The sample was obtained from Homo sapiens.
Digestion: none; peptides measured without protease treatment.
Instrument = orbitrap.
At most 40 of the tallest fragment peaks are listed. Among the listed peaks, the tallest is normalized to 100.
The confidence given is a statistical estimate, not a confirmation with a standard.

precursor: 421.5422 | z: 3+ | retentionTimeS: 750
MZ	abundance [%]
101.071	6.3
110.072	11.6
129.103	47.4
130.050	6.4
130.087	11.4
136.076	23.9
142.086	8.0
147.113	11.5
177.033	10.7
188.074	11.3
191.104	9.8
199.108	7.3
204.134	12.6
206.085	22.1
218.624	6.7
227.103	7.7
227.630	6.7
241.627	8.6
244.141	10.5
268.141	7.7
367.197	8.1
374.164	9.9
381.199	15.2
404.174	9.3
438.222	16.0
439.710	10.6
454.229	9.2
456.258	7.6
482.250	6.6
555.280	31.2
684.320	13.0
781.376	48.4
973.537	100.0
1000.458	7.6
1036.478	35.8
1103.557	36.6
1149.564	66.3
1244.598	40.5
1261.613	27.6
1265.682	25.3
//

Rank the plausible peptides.
SRHTPETSYGK - 99%

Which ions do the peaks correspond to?
781.376 y7, 129.103 y1-18, 555.280 y5, 136.076 immonium Y, 381.199 b3, 684.320 y6, 204.134 y2, 110.072 immonium H, 147.113 y1, 130.087 y1-17, 439.710 b8-18^2+, 244.141 b2, 191.104 b3^2+, 454.229 y4, 241.627 b4^2+, 367.197 y3, 482.250 b4

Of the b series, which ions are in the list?
b2, b3 and b4.

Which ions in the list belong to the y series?
y1, y2, y3, y4, y5, y6 and y7.

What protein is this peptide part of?
F-BAR and double SH3 domains protein 2 (FCHSD2, O94868), residues 700 to 710.

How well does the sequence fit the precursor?
The calculated value is m/z 421.5423, and the resulting error is -0.3 ppm.